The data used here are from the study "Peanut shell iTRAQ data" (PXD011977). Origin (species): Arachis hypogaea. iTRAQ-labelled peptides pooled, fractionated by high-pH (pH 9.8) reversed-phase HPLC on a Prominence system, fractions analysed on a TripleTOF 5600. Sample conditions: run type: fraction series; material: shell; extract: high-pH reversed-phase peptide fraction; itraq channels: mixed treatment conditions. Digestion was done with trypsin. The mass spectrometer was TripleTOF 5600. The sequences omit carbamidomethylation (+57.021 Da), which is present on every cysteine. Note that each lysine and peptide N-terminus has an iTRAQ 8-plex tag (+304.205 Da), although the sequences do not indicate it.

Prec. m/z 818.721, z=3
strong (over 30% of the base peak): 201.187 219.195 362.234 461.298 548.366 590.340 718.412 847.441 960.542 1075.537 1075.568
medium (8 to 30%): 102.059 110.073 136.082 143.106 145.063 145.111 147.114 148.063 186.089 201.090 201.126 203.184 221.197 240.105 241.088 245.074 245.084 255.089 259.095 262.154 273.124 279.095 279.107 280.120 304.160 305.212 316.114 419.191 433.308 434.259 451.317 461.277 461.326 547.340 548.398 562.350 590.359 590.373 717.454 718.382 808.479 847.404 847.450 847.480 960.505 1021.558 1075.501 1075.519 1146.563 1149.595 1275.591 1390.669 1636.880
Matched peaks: y(1) +E 148.063, b(1) +G 362.234, b(2) +V 461.298, b(3) +E 590.340, b(4) +Q 718.412, b(5) +E 847.450, b(6) +L 960.542, b(7) +D 1075.568, b(10) +AED 1390.669, a(2) 433.308, a(3) 562.350, DAE internal 316.114, intact tag 305.212
Ranked matches:
#1 GVEQELDAEDEAEALSGQME: fairly confident
Mods: only the fixed ones
Monoisotopic mass: 2453.1058 Da
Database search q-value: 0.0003
Measured neutral mass: 2453.141 Da